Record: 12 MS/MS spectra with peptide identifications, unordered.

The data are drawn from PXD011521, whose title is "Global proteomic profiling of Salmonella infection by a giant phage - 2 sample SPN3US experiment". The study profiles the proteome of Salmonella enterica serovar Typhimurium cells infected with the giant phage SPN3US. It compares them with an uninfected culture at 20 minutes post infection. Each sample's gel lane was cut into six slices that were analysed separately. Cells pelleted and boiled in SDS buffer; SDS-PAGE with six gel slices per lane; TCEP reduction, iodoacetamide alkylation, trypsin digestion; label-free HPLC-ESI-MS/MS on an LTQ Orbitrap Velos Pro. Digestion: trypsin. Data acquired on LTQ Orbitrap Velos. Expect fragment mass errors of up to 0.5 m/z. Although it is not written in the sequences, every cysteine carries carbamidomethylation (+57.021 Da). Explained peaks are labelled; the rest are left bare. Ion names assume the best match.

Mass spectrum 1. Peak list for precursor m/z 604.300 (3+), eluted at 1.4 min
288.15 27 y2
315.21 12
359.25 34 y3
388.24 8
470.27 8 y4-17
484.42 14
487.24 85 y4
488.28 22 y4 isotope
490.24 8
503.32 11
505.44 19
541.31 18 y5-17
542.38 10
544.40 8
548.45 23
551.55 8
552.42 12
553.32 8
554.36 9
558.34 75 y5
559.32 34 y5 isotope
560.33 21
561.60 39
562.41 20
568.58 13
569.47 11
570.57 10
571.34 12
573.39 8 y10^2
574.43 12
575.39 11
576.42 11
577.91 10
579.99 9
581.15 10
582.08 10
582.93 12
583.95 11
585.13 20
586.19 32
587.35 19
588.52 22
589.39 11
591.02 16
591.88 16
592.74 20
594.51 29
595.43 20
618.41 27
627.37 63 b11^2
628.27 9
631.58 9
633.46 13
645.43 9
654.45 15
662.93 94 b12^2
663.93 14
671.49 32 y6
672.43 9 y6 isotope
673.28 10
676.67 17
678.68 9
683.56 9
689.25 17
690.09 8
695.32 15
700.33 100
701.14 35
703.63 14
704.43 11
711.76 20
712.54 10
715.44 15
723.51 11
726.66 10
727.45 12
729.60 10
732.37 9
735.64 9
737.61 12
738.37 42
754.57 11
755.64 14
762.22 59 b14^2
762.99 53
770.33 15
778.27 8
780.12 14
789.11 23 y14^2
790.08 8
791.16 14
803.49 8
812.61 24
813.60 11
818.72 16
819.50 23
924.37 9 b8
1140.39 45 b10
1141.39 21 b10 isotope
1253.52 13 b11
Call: AYGLFNEESELAQALR (very high)

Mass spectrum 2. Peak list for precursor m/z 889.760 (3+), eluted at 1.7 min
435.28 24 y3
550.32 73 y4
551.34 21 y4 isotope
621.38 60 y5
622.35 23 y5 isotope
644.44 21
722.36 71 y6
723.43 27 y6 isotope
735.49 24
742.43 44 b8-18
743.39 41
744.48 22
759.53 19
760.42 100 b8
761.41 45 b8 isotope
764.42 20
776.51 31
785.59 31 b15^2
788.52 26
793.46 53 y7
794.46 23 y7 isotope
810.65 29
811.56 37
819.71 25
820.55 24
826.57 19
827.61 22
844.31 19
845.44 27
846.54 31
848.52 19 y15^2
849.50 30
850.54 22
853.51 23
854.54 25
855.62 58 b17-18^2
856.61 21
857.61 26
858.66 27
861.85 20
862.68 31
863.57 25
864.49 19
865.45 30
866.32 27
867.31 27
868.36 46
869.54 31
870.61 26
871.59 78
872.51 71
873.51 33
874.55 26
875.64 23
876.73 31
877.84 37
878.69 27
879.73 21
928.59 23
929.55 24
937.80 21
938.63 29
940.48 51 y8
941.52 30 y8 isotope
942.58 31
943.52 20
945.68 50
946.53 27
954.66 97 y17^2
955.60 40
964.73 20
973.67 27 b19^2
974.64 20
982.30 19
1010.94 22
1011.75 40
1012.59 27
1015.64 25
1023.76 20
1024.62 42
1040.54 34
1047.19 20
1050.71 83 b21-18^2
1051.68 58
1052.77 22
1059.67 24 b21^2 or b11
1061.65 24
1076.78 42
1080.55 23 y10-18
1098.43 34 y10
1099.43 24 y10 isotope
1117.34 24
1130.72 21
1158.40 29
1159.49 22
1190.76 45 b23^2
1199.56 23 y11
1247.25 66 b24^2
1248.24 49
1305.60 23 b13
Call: FATAGVNVPDSVFYTSAM(+15.99)ATADFLR (very high)

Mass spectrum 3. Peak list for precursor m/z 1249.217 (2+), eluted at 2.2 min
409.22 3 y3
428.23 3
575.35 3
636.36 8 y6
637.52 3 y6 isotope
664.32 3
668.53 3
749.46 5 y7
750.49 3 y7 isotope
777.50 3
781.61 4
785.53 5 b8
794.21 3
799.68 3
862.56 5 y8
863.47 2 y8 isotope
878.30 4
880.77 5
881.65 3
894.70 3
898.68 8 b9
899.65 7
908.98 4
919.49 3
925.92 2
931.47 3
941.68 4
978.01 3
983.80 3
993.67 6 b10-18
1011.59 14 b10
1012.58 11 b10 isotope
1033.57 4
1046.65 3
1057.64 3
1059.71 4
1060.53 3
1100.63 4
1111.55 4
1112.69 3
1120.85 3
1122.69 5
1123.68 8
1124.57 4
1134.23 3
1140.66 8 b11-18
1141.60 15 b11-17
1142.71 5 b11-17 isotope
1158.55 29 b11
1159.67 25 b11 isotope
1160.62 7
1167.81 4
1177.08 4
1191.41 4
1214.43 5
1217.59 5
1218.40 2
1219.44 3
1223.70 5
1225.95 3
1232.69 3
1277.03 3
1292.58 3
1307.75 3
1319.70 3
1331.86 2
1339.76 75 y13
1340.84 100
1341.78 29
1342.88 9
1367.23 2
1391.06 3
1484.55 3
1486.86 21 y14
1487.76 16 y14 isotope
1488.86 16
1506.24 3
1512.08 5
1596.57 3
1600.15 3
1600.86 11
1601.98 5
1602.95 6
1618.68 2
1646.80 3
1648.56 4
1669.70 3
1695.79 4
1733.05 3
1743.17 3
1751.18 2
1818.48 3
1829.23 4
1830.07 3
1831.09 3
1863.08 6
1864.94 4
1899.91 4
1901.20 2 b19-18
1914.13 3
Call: IVSSLVADIIM(+15.99)PPLGLLIGGIDFK (high)

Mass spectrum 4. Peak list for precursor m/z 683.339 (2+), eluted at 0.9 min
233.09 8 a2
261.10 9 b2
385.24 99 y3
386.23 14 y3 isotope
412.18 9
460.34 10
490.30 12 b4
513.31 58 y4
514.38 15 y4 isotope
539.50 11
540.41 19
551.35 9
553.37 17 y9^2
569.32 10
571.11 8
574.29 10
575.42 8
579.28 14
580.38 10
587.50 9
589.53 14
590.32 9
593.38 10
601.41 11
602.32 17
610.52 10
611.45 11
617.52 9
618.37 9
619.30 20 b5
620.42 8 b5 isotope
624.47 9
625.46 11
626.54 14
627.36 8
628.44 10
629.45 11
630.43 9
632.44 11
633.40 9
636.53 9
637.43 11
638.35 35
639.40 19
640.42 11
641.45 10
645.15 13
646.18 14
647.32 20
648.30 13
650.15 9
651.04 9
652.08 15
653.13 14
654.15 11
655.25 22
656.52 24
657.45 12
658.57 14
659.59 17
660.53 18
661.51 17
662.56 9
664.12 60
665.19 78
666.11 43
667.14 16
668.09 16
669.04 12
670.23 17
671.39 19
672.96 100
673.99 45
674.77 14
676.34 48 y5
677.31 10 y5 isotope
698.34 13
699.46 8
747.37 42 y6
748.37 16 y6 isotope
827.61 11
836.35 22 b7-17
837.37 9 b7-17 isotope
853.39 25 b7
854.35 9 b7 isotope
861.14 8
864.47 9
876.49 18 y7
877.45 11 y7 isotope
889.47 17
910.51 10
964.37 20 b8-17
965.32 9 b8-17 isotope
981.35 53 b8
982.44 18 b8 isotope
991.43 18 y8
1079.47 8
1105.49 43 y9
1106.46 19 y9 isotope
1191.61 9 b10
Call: LFNDEAYQPLR (very high)

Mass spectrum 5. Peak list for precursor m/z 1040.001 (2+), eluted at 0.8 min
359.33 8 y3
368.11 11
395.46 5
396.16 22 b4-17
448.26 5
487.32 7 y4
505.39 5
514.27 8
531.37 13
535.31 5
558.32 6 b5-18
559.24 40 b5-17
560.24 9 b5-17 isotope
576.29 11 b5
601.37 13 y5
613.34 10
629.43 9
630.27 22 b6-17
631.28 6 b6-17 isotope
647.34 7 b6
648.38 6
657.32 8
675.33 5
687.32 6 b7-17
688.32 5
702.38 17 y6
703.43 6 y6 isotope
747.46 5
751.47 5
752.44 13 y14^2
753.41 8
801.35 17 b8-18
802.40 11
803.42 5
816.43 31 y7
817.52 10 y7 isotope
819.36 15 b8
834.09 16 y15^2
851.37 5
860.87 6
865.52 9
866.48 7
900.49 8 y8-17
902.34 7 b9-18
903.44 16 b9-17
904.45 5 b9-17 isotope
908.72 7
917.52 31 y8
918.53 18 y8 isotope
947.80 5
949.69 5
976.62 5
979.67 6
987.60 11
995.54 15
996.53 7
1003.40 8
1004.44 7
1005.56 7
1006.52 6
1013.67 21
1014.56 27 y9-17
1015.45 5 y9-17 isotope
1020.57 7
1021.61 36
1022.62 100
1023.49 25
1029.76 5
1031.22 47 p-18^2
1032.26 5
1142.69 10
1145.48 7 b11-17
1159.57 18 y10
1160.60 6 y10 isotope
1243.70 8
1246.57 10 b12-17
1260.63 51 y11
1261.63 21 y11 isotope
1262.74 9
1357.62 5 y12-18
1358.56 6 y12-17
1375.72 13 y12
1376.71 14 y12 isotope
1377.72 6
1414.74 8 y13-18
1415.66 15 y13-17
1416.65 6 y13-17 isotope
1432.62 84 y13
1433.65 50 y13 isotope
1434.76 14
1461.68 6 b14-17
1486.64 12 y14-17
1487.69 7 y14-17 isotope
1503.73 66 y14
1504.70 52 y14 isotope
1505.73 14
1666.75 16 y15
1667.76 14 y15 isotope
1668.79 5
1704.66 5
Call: QGNLYAGDTQNTNTNQLVK (very high)

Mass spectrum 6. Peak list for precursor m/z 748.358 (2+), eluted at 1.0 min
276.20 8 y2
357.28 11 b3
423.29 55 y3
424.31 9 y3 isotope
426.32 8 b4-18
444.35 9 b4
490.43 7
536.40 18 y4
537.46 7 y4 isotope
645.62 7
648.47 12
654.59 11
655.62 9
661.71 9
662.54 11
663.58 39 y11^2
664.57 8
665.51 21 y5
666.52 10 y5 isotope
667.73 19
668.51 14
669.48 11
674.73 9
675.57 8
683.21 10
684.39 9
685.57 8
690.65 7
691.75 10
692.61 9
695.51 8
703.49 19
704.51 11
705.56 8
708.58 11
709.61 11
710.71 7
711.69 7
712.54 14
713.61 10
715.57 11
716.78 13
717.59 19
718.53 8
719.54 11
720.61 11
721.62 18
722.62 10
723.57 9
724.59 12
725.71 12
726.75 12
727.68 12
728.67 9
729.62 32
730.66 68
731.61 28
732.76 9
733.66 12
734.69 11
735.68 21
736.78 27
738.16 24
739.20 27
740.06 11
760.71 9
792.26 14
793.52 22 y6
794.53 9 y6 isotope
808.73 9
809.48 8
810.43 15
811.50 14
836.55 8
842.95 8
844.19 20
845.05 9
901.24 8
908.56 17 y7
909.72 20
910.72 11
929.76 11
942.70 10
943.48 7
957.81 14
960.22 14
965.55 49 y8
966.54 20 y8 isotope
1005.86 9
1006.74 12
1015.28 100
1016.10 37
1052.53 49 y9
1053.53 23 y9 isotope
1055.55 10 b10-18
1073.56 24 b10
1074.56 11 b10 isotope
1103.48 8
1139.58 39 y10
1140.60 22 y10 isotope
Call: LGWSSGDQEIFTR (very high)

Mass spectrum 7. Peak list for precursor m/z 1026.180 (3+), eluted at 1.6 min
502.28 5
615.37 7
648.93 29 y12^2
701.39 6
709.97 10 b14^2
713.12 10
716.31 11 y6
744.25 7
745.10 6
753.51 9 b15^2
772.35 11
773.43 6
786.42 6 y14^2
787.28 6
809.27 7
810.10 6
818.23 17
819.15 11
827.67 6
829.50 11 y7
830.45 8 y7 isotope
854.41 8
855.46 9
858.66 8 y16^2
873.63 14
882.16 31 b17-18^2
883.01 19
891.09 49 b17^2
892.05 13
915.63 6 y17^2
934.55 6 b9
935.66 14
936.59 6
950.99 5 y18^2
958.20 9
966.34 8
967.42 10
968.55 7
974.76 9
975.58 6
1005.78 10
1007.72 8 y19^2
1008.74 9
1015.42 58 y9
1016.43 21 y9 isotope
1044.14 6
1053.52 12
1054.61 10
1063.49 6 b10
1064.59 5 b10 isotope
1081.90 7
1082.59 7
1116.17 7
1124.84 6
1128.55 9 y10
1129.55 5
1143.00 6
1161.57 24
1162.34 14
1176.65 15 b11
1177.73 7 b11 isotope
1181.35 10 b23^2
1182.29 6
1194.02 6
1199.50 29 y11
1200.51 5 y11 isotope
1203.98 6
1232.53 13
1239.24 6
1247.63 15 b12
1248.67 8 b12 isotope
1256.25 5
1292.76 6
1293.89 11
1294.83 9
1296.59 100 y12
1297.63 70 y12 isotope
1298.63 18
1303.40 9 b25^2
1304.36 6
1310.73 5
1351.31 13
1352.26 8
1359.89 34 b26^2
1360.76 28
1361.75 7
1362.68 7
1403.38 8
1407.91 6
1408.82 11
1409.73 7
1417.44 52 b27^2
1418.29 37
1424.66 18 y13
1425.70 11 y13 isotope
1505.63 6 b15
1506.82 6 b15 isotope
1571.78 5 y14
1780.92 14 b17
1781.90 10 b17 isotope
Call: HPLAVSTLDELANGSFQPAIGEIDELDPK (very high)

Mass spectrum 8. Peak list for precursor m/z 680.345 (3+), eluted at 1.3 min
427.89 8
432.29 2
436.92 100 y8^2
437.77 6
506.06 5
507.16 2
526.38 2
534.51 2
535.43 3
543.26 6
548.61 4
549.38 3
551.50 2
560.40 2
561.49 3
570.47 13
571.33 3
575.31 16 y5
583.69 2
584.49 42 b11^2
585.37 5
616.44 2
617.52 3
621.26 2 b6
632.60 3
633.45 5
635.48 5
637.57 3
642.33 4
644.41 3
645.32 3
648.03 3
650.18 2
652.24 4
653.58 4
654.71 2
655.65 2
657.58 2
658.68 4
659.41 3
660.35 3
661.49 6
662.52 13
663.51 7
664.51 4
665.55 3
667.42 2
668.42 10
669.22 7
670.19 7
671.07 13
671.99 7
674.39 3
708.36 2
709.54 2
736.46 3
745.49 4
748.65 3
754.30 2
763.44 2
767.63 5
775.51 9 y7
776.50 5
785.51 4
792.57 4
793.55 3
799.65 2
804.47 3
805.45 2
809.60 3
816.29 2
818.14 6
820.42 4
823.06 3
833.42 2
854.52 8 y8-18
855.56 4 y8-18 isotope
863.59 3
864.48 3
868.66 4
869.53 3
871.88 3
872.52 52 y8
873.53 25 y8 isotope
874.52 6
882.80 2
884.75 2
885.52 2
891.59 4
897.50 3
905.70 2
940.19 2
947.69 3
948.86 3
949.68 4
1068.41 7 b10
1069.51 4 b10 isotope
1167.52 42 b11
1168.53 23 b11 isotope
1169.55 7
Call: AADFTDDKFGVPTVSDIIK (very high)

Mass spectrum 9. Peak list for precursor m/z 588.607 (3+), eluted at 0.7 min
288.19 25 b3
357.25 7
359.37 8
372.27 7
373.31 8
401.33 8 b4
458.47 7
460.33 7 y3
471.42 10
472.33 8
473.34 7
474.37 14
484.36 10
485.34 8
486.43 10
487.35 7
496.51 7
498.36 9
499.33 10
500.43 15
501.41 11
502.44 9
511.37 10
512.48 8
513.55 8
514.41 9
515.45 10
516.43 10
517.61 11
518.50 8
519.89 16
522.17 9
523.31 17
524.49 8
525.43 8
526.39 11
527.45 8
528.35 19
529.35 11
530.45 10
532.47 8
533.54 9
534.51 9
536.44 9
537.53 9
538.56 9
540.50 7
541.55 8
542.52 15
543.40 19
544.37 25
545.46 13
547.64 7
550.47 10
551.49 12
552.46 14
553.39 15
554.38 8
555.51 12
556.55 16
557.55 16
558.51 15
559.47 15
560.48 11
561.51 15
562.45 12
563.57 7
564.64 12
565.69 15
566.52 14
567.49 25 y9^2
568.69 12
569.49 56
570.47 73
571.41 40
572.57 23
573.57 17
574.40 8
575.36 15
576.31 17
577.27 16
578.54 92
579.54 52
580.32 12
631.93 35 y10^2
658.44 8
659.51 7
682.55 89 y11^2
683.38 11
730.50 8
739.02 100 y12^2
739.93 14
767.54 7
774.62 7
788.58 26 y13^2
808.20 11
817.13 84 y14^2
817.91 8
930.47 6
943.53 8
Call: MGVLTEVSNDEERER (very high)

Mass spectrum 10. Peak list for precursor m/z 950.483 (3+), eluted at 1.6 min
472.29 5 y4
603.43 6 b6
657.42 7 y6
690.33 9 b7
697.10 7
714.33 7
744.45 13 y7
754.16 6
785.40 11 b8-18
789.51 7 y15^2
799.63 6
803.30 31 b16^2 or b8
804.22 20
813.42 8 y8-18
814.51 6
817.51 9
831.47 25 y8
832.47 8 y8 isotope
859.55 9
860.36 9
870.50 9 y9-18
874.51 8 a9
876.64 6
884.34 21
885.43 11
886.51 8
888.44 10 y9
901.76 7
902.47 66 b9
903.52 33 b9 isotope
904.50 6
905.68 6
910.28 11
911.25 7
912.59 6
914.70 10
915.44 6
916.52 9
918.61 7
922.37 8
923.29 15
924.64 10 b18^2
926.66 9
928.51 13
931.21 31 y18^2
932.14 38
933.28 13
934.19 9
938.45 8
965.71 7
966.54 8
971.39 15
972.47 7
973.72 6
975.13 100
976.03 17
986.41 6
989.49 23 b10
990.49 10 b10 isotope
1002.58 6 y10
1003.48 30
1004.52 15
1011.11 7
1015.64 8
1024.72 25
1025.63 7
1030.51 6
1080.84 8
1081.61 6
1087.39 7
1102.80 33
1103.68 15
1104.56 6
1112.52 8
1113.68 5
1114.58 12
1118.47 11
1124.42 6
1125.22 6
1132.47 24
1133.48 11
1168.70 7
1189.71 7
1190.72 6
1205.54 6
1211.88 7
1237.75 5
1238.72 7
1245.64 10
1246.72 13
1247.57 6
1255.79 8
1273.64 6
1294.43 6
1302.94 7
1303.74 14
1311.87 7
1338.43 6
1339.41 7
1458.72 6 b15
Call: LAEFAASLVSPGESVFIENGSSNALLAR (high)

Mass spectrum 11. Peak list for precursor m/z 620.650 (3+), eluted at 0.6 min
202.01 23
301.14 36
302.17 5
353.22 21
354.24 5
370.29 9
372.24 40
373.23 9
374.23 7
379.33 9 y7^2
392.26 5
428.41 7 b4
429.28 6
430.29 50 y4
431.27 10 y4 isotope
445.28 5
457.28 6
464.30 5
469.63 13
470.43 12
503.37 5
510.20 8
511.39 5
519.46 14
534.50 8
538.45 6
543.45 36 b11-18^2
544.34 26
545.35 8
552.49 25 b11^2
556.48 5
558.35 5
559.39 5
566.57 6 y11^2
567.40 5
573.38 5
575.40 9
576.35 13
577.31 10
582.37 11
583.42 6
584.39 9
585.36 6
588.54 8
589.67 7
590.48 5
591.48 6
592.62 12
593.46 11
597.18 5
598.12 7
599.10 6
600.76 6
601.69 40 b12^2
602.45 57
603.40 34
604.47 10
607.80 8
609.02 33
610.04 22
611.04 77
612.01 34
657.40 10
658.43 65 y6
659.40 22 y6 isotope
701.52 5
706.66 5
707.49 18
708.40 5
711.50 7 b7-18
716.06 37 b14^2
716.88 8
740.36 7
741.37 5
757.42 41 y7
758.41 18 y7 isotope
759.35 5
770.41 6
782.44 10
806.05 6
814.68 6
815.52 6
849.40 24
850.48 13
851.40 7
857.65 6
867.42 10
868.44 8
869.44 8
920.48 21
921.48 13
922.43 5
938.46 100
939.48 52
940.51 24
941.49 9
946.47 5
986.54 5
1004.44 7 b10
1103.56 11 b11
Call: KVVTEGDTSSVVNNPTGR (high)

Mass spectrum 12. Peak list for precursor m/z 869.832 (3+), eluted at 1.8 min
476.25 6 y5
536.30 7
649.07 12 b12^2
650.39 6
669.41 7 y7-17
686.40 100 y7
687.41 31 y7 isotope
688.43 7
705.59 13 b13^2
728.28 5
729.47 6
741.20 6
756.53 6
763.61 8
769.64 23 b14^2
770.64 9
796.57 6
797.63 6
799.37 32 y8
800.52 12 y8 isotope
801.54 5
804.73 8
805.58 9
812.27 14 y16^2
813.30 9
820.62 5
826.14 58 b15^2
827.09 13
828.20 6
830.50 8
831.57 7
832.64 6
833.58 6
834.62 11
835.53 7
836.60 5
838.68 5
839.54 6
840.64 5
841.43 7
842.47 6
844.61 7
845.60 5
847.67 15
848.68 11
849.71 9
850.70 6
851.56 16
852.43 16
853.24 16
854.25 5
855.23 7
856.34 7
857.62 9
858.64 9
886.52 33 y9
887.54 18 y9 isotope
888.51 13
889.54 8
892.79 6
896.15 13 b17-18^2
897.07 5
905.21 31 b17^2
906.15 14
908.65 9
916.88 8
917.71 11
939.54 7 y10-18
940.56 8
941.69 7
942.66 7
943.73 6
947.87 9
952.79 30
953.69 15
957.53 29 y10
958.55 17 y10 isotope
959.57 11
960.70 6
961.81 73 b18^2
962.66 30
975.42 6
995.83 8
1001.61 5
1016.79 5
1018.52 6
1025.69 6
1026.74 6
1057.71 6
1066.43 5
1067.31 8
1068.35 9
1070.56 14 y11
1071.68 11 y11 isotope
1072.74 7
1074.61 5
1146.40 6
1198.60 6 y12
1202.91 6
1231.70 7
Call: (-17.03)-QKLPAHMVPVVLLQLASLPLSANGK (very high)